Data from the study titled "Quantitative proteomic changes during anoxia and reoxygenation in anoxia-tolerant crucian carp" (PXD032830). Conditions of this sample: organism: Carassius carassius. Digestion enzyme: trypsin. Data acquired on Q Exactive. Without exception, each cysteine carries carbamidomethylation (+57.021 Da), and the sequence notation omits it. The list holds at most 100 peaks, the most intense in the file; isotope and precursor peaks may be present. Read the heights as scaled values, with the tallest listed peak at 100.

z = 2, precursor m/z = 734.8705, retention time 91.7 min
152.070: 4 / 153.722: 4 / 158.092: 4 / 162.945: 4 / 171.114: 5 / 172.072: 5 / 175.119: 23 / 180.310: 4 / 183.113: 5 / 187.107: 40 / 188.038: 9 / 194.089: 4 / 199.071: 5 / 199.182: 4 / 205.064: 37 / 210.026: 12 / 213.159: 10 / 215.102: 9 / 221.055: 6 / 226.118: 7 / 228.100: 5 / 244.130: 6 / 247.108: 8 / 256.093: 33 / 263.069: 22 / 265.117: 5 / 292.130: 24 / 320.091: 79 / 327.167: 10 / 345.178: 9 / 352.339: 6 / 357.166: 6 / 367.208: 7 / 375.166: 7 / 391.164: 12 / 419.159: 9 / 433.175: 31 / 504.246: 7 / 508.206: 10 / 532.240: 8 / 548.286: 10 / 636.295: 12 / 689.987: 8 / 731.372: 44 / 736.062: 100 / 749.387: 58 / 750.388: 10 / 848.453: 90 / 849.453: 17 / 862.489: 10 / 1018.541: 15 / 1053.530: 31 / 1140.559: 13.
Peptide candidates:
  AGYTDKIVIGM(+15.99)DVA [fair, 75%]
  something else [speculative, 25%]
Precursor neutral mass: 1467.726 Da
Peak labels:
171.114	y2-H2O
292.130	b3
320.091	GM(+15.99)D internal
327.167	TDK-H2O internal
345.178	TDK internal
375.166	b4-H2O
419.159	GM(+15.99)DV internal
433.175	y4-H2O
508.206	b5
636.295	b6
731.372	b7-H2O
749.387	b7
750.388	b7 iso1
848.453	b8
849.453	b8 iso1